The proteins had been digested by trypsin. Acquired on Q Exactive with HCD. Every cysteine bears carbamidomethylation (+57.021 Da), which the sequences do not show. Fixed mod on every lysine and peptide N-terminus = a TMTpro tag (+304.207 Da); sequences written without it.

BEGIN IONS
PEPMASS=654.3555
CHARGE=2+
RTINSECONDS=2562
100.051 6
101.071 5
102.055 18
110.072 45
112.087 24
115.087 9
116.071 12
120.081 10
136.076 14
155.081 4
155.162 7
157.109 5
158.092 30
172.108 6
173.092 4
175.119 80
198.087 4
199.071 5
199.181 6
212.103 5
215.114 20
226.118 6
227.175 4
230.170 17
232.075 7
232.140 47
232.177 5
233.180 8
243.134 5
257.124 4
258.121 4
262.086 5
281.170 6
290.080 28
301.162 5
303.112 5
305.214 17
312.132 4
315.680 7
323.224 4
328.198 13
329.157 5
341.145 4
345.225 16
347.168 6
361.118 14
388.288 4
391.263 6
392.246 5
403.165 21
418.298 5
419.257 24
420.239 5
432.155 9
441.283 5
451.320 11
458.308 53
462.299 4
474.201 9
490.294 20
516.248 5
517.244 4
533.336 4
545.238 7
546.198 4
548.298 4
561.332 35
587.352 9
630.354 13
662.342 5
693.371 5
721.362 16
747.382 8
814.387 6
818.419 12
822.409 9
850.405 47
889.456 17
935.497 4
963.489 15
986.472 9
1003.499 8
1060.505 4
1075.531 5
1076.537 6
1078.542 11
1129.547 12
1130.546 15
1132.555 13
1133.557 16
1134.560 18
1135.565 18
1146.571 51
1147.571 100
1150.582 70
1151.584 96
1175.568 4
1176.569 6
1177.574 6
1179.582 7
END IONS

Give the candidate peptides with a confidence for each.
NAACELLGR 99%

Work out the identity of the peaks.
y1 175.119, y2 232.140, y3 345.225, y4 458.308, y5 587.352, y6 747.382, y7 818.419, y8 889.456, b1 419.257, b2 490.294, b3 561.332, b4 721.362, b5 850.405, b6 963.489, y1-H2O 157.109, y1-NH3 158.092, y2-NH3 215.114, y3-NH3 328.198, y4-NH3 441.283, a1 391.263, a2 462.299, a3 533.336, a4 693.371, a5 822.409, a6 935.497, internal AAC 303.112, internal ACE 361.118, internal CEL 403.165, internal AACE 432.155, internal ACEL 474.201, internal CELL 516.248, imm E 102.055, imm R-NH3 112.087, whole tag 305.214